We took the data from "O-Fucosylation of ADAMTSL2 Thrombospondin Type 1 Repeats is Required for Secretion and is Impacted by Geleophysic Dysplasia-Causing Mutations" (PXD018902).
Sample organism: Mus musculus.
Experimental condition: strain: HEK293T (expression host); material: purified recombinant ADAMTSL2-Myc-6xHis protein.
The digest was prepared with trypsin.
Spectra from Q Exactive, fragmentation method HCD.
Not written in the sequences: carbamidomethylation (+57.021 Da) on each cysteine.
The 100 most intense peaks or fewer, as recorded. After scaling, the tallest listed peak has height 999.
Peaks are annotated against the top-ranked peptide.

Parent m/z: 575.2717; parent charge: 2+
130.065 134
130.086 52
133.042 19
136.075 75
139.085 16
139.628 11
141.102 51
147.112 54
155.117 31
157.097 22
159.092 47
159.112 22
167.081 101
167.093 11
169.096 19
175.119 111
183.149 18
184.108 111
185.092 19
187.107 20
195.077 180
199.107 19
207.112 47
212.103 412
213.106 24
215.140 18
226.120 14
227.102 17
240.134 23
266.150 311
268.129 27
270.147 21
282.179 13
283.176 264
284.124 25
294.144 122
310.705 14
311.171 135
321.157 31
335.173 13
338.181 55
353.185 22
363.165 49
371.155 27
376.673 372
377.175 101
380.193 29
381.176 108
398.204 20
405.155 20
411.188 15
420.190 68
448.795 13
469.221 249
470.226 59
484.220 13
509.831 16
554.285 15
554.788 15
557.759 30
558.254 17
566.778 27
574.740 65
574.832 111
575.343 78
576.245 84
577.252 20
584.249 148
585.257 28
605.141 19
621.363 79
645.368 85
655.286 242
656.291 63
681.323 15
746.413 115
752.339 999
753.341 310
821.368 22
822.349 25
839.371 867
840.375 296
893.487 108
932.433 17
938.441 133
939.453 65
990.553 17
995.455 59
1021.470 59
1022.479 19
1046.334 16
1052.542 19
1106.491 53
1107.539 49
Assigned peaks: 175.12 y1, 338.18 y2, 469.22 y3, 584.25 y4, 655.29 y5, 752.34 y6, 376.67 y6²⁺, 839.37 y7, 420.19 y7²⁺, 938.44 y8, 995.46 y9, 212.10 b2, 311.17 b3, 398.20 b4, 681.32 b7, 321.16 y2-NH3, 821.37 y7-H2O, 822.35 y7-NH3, 411.19 y7-H2O²⁺, 195.08 b2-NH3, 294.14 b3-NH3, 380.19 b4-H2O, 381.18 b4-NH3, 184.11 a2, 283.18 a3, 141.10 int. PA-CO, 157.10 int. GV, 159.11 int. VS-CO, 167.08 int. SP-H2O, 169.10 int. PA, 185.09 int. SP, 187.11 int. VS, 284.12 int. PAD, 371.16 int. SPAD, 136.08 immonium Y, 213.11 b2+i, 377.18 y6²⁺+i, 470.23 y3+i, 585.26 y4+i, 656.29 y5+i, 753.34 y6+i, 840.38 y7+i, 939.45 y8+i
Interpretation: [Delta:H(2)C(2)]-QGVSPADMYR (prob. 80%)
Precursor neutral mass: 1148.529 Da